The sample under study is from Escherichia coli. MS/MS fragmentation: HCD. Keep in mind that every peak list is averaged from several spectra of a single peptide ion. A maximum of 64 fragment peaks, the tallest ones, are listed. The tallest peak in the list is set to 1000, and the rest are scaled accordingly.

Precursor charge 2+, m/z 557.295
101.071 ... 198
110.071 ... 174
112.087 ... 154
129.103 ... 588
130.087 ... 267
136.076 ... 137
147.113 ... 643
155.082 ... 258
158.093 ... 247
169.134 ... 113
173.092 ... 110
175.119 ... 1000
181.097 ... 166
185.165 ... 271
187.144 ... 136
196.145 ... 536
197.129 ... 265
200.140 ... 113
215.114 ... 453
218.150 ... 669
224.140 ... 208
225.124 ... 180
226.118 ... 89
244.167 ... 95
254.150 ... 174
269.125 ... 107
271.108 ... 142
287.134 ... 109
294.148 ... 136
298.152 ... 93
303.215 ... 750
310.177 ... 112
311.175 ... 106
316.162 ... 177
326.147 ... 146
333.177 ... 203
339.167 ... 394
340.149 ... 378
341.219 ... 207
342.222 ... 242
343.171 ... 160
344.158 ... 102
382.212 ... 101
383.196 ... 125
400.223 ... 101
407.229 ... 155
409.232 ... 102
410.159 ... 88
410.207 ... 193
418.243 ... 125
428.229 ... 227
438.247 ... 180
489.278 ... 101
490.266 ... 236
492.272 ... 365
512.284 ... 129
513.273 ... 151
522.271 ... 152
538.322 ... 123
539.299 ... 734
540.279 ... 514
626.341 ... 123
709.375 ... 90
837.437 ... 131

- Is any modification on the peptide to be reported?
  Yes, it bears oxidation on M4 and deamidation on N7.

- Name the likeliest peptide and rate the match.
  IVQM[Oxidation]HAN[Deamidated]KR (confidence 99%)

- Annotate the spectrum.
  y1 175.12; y2 303.22; y3 418.24; y4 489.28; y5 626.34; b3 341.22; y1-NH3 158.09; y6-CH4SO 709.38; y7-CH4SO 837.44; a2 185.17; imm Q 101.07; imm H 110.07; imm R-NH3 112.09

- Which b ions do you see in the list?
  b3.